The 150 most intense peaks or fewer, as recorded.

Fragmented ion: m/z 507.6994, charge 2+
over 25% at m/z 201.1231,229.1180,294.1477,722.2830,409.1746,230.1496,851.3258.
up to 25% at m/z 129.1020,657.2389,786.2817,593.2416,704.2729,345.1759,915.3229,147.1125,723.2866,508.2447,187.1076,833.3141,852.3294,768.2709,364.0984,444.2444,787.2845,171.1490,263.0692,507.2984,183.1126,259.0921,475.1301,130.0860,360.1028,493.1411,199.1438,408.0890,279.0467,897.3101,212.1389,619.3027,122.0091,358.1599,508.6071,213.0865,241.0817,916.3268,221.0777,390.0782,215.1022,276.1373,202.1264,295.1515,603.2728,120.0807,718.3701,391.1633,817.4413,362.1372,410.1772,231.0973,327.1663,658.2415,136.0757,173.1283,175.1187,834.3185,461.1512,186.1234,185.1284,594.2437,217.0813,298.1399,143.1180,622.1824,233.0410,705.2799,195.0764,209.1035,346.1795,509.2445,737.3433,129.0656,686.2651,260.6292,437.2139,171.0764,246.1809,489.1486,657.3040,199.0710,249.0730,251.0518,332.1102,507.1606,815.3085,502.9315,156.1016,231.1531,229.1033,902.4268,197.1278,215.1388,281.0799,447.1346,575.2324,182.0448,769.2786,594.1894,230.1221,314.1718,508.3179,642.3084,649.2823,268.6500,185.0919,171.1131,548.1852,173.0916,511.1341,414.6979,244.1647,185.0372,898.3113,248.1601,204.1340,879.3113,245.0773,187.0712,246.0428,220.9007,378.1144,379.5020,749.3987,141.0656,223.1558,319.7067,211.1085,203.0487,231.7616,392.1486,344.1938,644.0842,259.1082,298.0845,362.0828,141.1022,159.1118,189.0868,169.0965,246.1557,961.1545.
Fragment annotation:
147.1125	y1
294.1477	y2
409.1746	y3
657.2389	y5
786.2817	y6
915.3229	y7
229.1180	b2
358.1599	b3
129.1020	y1-H2O
130.0860	y1-NH3
230.1496	y2-CH4SO
276.1373	y2-H2O
345.1759	y3-CH4SO
391.1633	y3-H2O
392.1486	y3-NH3
444.2444	y4-CH4SO
593.2416	y5-CH4SO
722.2830	y6-CH4SO
768.2709	y6-H2O
851.3258	y7-CH4SO
897.3101	y7-H2O
211.1085	b2-H2O
489.1486	b4-H2O
201.1231	a2
187.1076	int VD-CO
215.1022	int VD
221.0777	int C[+45.9877]V-CO
231.0973	int EE-CO
241.0817	int EE-H2O
249.0730	int C[+45.9877]V
251.0518	int EC[+45.9877]-CO
259.0921	int EE
263.0692	int DM[+15.9949]
279.0467	int EC[+45.9877]
360.1028	int EC[+45.9877]V-H2O
362.1372	int VDM[+15.9949]
364.0984	int C[+45.9877]VD
378.1144	int EC[+45.9877]V
390.0782	int EEC[+45.9877]-H2O
408.0890	int EEC[+45.9877]
493.1411	int EC[+45.9877]VD
507.1606	int EEC[+45.9877]V
511.1341	int C[+45.9877]VDM[+15.9949]
202.1264	a2 M+1
230.1221	b2 M+1
231.1531	y2-CH4SO M+1
295.1515	y2 M+1
346.1795	y3-CH4SO M+1
410.1772	y3 M+1
594.2437	y5-CH4SO M+1
658.2415	y5 M+1
723.2866	y6-CH4SO M+1
769.2786	y6-H2O M+1
787.2845	y6 M+1
852.3294	y7-CH4SO M+1
898.3113	y7-H2O M+1
916.3268	y7 M+1
Peptide call: VEEC[+45.9877]VDM[+15.9949]K, 0.99
PTMs: methylthio (MMTS) blocking on C4 and oxidation on M7 | Molecular formula: C39H67N9O16S3 | Precursor error: -2.5 ppm | Matched intensity: 72% | Source protein: Uncharacterized protein (AXG93_773s1860, A0A176WCI0) | Protein positions: 117-124 | Species: Marchantia polymorpha | Residues the ladder does not order: C4-V5

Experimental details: Sample from Marchantia polymorpha. The protease here was trypsin. Fragmentation: HCD; instrument: Orbitrap Exploris 480.